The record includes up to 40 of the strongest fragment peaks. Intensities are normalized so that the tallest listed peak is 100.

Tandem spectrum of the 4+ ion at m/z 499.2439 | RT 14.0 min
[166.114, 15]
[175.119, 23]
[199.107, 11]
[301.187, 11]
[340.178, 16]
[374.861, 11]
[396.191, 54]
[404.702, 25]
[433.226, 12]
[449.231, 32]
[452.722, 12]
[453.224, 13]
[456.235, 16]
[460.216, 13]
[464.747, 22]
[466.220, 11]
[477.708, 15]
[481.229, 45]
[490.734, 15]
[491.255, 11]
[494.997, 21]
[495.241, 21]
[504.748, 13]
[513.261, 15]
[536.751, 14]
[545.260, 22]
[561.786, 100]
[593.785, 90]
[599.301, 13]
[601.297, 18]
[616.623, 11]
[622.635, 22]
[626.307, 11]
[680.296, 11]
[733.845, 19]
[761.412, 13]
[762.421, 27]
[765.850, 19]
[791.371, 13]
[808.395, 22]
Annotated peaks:
- y10-64^2, 561.786
- y10^2, 593.785
- y10^3, 396.191
- y8^2, 481.229
- y8-64^2, 449.231
- b7^2, 404.702
- y1, 175.119
- b7, 808.395
- y9^2, 545.260
- y13^2, 765.850
- b6^2, 340.178
- y2^2, 166.114
- y9-64^2, 513.261
- y9-17^2, 536.751
- b8^2, 453.224
- b7-17, 791.371
- y7^2, 452.722
- int(PTHSQE), 680.296
- int(PT), 199.107
Matches:
* KPTHSQEPQGPEAM[+15.9949]ERR (99%)
Mods: oxidation on M14
Chemical formula: C81H132N28O29S
Monoisotopic mass: 1992.9436 Da
Precursor mass error: +1.5 ppm
Matched intensity: 63%
Precursor neutral mass: 1992.946 Da
Residues the ladder does not order: K1-H4, S5-Q6, P11-E15

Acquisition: Species sampled: Homo sapiens. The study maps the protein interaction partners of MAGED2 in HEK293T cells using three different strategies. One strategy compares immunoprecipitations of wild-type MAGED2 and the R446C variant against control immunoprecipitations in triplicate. The sample: strain: HEK293T; material: cells. Protease for the digest: trypsin. Fragmented by HCD.